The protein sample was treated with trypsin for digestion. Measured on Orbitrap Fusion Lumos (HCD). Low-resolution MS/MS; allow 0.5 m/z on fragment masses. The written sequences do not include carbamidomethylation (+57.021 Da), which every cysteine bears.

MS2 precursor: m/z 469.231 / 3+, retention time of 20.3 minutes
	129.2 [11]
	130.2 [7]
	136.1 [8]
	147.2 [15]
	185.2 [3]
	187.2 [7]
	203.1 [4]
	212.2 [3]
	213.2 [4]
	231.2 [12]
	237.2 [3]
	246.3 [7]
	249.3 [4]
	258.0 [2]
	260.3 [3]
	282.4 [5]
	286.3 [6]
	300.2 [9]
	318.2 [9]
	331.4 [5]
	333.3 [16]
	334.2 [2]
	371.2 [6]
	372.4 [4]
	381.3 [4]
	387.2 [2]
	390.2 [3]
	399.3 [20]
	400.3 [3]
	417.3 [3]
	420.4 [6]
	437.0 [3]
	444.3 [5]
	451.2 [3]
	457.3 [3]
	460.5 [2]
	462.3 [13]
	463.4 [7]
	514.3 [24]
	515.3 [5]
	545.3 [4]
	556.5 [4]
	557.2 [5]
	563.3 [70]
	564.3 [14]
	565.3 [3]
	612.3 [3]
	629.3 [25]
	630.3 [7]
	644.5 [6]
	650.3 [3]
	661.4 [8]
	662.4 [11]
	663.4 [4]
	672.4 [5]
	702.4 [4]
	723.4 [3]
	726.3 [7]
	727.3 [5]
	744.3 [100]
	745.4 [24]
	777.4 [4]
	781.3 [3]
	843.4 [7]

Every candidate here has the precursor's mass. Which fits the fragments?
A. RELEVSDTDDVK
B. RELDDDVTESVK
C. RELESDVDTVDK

B. b and y ions matched in the spectrum: 6 for A, 18 for B and 6 for C.

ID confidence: confident, 99%
Matched peaks:
| m/z | ion |
|---|---|
| 129.2 | a1 |
| 147.2 | y1 |
| 246.3 | y2 |
| 286.3 | b2 |
| 333.3 | y3 |
| 399.3 | b3 |
| 400.3 | b3 iso1 |
| 444.3 | y4-H2O |
| 462.3 | y4 |
| 514.3 | b4 |
| 515.3 | b4 iso1 |
| 545.3 | y5-H2O |
| 563.3 | y5 |
| 564.3 | y5 iso1 |
| 612.3 | b5-NH3 |
| 629.3 | b5 |
| 662.4 | y6 |
| 663.4 | y6 iso1 |
| 744.3 | b6 |
| 745.4 | b6 iso1 |
| 777.4 | y7 |
| 843.4 | b7 |